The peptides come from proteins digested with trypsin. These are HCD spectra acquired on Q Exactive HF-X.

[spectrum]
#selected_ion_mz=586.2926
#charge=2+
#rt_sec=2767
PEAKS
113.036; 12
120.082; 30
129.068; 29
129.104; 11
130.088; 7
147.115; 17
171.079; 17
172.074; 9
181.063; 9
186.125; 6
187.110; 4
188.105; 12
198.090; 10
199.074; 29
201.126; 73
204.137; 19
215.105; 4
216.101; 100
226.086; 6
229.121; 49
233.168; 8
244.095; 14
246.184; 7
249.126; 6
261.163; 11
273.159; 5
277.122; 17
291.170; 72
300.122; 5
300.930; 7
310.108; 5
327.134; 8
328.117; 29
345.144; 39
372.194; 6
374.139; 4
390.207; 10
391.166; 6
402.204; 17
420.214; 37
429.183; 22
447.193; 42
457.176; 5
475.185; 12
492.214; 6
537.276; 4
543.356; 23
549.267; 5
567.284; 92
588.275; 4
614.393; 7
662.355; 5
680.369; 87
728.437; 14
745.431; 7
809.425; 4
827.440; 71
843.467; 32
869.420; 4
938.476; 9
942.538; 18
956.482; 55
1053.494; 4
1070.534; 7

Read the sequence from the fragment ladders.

A neutral mass of 1170.571 Da follows from the precursor at m/z 586.2926 with charge 2+.

y ladder from the C-terminus, baseline water + proton = 19.018:
y1 147.115: +128.097 = K
y2 204.137: +57.022 = G
y3 291.170: +87.033 = S
y4 420.214: +129.044 = E
y5 567.284: +147.070 = F
y6 680.369: +113.085 = L/I
y7 827.440: +147.071 = F
y8 956.482: +129.042 = E
y9 1070.534: +114.052 = N
Mass difference, last y ion to MH+: 101.04 = T

Start at 1.007 (a proton) and follow the b series from the N-terminus:
b2 216.101: +215.094 = maybe N + T, or Q + S; order not shown
b3 345.144: +129.043 = E
b4 492.214: +147.070 = F

Peptide: TNEFLFESGK | calculated mass: 1170.556 Da. The ladders do not distinguish L from I.

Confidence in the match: 0.99
Fragment ions:
m/z 120.082: Imm-F
m/z 129.104: y1-H2O
m/z 130.088: y1-NH3
m/z 147.115: y1
m/z 186.125: y2-H2O
m/z 187.110: y2-NH3
m/z 188.105: a2
m/z 198.090: b2-H2O
m/z 199.074: b2-NH3
m/z 204.137: y2
m/z 216.101: b2
m/z 226.086: NE-H2O internal
m/z 233.168: FL-CO internal
m/z 244.095: NE internal
m/z 249.126: EF-CO internal
m/z 261.163: FL internal
m/z 273.159: y3-H2O
m/z 277.122: EF internal
m/z 291.170: y3
m/z 327.134: b3-H2O
m/z 328.117: b3-NH3
m/z 345.144: b3
m/z 372.194: EFL-H2O internal
m/z 390.207: EFL internal
m/z 391.166: NEF internal
m/z 402.204: y4-H2O
m/z 420.214: y4
m/z 475.185: b4-NH3
m/z 492.214: b4
m/z 537.276: EFLF internal
m/z 567.284: y5
m/z 588.275: b5-NH3
m/z 662.355: y6-H2O
m/z 680.369: y6
m/z 809.425: y7-H2O
m/z 827.440: y7
m/z 938.476: y8-H2O
m/z 956.482: y8
m/z 1053.494: y9-NH3
m/z 1070.534: y9
Likely interfering peptide: DLVDNAPSIVK, charge 2, m/z 585.83; its peaks: b2 229.121, y2 246.184, y5 543.356, y6 614.393, y7 728.437, y8 843.467, y9 942.538